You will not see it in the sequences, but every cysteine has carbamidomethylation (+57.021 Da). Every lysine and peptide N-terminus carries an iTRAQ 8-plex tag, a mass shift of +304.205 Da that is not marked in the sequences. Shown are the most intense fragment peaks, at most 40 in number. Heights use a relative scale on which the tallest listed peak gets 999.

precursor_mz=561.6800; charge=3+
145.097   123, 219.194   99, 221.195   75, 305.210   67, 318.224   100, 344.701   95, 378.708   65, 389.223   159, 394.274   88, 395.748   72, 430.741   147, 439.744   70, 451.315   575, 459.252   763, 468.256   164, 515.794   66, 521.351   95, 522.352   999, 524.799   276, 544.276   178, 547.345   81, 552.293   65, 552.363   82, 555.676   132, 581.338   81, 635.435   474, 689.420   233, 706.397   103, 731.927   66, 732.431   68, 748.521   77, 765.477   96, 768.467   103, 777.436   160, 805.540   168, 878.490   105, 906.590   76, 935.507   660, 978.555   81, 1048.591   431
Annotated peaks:
- whole tag, 305.210
- y3(2+), 318.224
- y1, 451.315
- y2, 522.352
- parent-H2O(3+), 555.676
- y3, 635.435
- b4, 706.397
- y4, 748.521
- b5, 777.436
- y5, 805.540
- b6, 878.490
- y6, 906.590
- b7, 935.507
- b8, 1048.591
Sequence: ATTQATGLLAK (99%)
Chemical formula: C60[13C]14H131N19[15N]2O22
Share of listed intensity explained: 54%
Order not fixed by the main ion series: A1-Q4

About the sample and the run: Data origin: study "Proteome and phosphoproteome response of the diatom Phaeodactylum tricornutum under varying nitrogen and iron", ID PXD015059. Derived from Phaeodactylum tricornutum. Sample details: material: cells. Enzymatic digestion was performed using trypsin. MS used: LTQ Orbitrap Velos.